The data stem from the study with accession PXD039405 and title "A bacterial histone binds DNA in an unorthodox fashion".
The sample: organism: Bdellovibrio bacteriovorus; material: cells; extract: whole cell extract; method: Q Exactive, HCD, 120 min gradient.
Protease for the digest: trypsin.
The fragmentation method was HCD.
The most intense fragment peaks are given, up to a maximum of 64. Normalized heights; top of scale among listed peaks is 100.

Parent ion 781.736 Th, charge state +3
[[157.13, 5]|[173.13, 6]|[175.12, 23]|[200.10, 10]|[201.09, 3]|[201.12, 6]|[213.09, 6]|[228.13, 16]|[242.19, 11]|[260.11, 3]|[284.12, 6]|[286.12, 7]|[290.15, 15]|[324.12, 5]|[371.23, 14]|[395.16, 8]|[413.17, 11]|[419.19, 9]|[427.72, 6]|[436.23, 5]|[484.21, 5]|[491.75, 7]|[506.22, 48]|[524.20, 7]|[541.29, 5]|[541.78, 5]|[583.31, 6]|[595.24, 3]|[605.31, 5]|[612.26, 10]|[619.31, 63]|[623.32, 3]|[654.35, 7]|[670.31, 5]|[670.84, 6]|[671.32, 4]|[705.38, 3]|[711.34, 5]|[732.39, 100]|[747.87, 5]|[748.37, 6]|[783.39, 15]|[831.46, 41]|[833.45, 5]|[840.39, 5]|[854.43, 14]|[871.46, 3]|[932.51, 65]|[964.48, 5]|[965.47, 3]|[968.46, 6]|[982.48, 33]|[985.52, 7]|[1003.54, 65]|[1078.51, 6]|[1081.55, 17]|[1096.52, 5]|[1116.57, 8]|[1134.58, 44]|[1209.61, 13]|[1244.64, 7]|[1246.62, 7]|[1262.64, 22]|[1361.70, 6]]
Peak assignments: y1 +R 175.12 | y2 +D 290.15 | y3 +E 419.19 | y4 +S 506.22 | y5 +I 619.31 | y6 +L 732.39 | y7 +V 831.46 | y8 +T 932.51 | y9 +A 1003.54 | y10 +M 1134.58 | y11 +Q 1262.64 | y12 +V 1361.70 | b2 +LK 242.19 | b3 +E 371.23 | b5 +PD 583.31 | b6 +A 654.35 | b7 +E 783.39 | b8 +A 854.43 | b8^2+ 427.72 | b9 +Q 982.48 | b9^2+ 491.75 | b10 +V 1081.55 | b10^2+ 541.29 | b11 +Q 1209.61 | b11^2+ 605.31 | b12^2+ +M 670.84 | y9-18 985.52 | y10-18 1116.57 | y11-18 1244.64 | b9-18 964.48 | b9-17 965.47 | b14-18^2+ 747.87 | TV-28 internal 173.13 | AQ internal 200.10 | AE internal 201.09 | TV internal 201.12 | PD internal 213.09 | QV internal 228.13 | QM internal 260.11 | PDA internal 284.12 | EPDA internal 413.17 | PDAEA internal 484.21 | PDAEAQ internal 612.26 | b10^2+ isotope 541.78 | b14-18^2+ isotope 748.37
Leading candidate: LKEPDAEAQVQMATVLISEDR
P(correct): 99%
Lower-ranked matches: none
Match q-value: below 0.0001; From protein: Uncharacterized protein (B9G79_03775, A0A1Z3N5J8); Species: Bdellovibrio bacteriovorus; Order taken from the database: L1-K2, P4-D5